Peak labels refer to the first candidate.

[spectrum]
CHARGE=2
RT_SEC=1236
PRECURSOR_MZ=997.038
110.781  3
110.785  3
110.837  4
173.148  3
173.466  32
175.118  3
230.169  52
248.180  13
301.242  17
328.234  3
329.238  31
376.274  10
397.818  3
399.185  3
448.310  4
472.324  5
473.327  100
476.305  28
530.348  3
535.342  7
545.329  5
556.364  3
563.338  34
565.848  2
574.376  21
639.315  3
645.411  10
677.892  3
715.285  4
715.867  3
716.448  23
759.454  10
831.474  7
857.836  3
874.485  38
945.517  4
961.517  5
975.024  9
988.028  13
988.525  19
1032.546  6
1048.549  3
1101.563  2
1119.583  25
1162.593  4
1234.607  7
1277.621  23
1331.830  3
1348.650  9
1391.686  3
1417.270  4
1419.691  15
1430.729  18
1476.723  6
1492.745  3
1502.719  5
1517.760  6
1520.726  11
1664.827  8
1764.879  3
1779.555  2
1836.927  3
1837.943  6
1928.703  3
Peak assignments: y1 +K[TMT6plex] = 376.274 | y2 +P = 473.327 | y3 +T = 574.376 | y4 +A = 645.411 | y5 +A = 716.448 | y6 +D = 831.474 | y7 +N = 945.517 | y8 +S = 1032.546 | y9 +S = 1119.583 | y10 +D = 1234.607 | y12 +PV = 1430.729 | y12^2 = 715.867 | y13 +S = 1517.760 | y14 +F = 1664.827 | b1 +[TMT6plex]-V = 329.238 | b2 +F = 476.305 | b3 +S = 563.338 | b5 +PV = 759.454 | b6 +D = 874.485 | b7 +S = 961.517 | b8 +S = 1048.549 | b9 +N = 1162.593 | b10 +D = 1277.621 | b11 +A = 1348.650 | b12 +A = 1419.691 | b13 +T = 1520.726 | y3-H2O = 556.364 | y9-H2O = 1101.563 | b3-H2O = 545.329 | b13-H2O = 1502.719 | a1 = 301.242 | a2 = 448.310 | a3 = 535.342 | a13 = 1492.745 | p-H2O^2 = 988.028 | p-NH3^2 = 988.525 | int(SPVD) = 399.185 | tag ion = 230.169
Leading candidate: [TMT6plex]-VFSPVDSSNDAATPK[TMT6plex] 0.99
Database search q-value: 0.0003
Taxon: Chaetomium thermophilum
Precursor neutral mass: 1992.061 Da

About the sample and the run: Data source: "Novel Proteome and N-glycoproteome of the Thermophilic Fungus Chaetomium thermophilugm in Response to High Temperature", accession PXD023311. The sample material stems from Thermochaetoides thermophila. Digestion was done with trypsin. The peptide ions were fragmented by HCD; the mass spectrometer was Q Exactive Plus.